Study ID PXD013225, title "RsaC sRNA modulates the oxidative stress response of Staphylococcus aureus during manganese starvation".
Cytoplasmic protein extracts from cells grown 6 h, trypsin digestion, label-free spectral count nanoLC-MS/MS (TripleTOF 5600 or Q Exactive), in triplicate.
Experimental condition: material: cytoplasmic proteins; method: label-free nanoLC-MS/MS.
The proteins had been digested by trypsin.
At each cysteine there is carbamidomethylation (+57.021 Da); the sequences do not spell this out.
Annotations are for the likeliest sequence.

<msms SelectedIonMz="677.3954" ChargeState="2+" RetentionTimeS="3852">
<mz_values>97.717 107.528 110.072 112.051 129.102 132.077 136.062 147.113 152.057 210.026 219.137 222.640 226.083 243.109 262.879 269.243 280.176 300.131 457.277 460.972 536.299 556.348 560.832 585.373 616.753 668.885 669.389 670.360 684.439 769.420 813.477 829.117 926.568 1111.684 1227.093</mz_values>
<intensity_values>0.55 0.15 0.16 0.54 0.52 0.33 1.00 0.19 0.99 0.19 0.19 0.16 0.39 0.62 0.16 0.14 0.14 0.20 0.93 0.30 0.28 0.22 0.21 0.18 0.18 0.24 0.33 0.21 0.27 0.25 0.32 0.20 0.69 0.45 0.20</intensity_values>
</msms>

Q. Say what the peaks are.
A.
| m/z | ion |
|---|---|
| 147.113 | y1 +K |
| 457.277 | y4 +PNV |
| 585.373 | y5 +K |
| 684.439 | y6 +V |
| 813.477 | y7 +E |
| 926.568 | y8 +L |
| 1111.684 | y10 +GK |
| 556.348 | y10^2 |
| 243.109 | b2 +NQ |
| 300.131 | b3 +G |
| 769.420 | b7 |
| 129.102 | y1-18 |
| 226.083 | b2-17 |
| 668.885 | p-17^2 |
| 669.389 | p-17^2 M+1 |

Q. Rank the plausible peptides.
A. {"NQGKLEVKPNVK": "firm"}